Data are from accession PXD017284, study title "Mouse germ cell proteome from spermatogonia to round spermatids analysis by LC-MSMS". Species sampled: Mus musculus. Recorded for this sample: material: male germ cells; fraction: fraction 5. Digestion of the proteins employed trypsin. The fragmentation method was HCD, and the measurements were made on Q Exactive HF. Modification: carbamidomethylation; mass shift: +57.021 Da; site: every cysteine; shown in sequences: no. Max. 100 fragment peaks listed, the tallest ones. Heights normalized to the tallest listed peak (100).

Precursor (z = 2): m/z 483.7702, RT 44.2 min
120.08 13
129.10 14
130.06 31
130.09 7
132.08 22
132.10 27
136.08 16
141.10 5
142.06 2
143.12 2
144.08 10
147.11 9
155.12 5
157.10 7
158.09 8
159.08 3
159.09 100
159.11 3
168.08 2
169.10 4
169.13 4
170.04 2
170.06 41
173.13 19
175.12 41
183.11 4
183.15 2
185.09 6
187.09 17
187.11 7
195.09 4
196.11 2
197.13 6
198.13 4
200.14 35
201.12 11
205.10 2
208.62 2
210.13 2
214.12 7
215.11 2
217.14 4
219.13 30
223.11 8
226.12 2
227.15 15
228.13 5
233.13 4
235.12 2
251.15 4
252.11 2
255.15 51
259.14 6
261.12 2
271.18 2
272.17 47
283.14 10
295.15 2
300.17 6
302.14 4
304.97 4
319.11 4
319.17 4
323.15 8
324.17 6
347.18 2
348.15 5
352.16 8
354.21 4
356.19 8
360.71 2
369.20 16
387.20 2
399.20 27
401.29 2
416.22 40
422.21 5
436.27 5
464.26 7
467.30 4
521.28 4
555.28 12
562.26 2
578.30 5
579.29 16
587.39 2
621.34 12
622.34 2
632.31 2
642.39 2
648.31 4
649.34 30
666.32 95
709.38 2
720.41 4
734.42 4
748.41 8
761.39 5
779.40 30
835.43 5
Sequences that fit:
1. VNIHGGAVSL (probable)
Mods: none | Calculated monoisotopic mass: 965.5294 Da | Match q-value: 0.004 | Organism: Mus musculus | Residues the ladder does not order: V1-N2, I3-H4
What each peak is: y(1) +L (132.10); y(2) +S (219.13); b(2) +VN (214.12); b(4) +IH (464.26); b(5) +G (521.28); b(6) +G (578.30); b(7) +A (649.34); b(8) +V (748.41); y(2)-H2O (201.12); y(7)-H2O (622.34); b(2)-H2O (196.11); b(7)-NH3 (632.31); a(4) (436.27); a(7) (621.34); a(8) (720.41)